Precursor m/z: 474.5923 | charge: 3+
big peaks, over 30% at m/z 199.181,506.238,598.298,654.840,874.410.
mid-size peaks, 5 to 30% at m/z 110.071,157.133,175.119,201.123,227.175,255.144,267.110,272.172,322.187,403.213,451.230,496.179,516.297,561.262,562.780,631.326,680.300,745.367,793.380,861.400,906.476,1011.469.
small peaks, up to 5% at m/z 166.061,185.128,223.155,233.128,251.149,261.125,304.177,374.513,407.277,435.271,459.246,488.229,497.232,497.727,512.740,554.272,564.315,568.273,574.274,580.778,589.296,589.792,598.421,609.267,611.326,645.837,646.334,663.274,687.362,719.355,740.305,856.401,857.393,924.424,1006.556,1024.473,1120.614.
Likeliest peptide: LLALHENDLMPR
Probability: 0.99
Elemental formula: C62H104N18O18S
Precursor mass error: +3.8 ppm
Intensity explained: 82%
Backbone bonds with an ion: 11 of 11
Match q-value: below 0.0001
Protein: Two component transcriptional regulator, winged helix family (Celly_3283, F0RF83)
Neutral mass: 1420.755 Da
Order not shown by the fragments: none
Peaks accounted for: [(110.071, "immonium H"), (157.133, "internal LA-CO"), (175.119, "y1"), (185.128, "internal LA"), (199.181, "a2"), (223.155, "internal LH-CO"), (227.175, "b2"), (251.149, "internal LH"), (255.144, "y2-NH3"), (267.110, "internal HE"), (272.172, "y2"), (322.187, "internal ALH"), (403.213, "y3"), (435.271, "internal LALH"), (451.230, "internal ALHE"), (496.179, "internal HEND"), (497.232, "y8-H2O++"), (497.727, "y8-NH3++"), (506.238, "y8++"), (516.297, "y4"), (554.272, "y9-NH3++"), (562.780, "y9++"), (589.296, "y10-H2O++"), (598.298, "y10++"), (631.326, "y5"), (645.837, "y11-H2O++"), (646.334, "y11-H2O++ 13C"), (654.840, "y11++"), (745.367, "y6"), (856.401, "y7-H2O"), (874.410, "y7"), (906.476, "b8"), (1011.469, "y8")]

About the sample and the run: The study covers Cellulophaga lytica and Pseudosulfitobacter pseudonitzschiae. Recorded for this sample: material: cells from agar colonies; medium: RMAR agar (1.2% agar). The protein sample was treated with trypsin for digestion. For these measurements the instrument was Orbitrap Exploris 480 and fragmentation was done by HCD.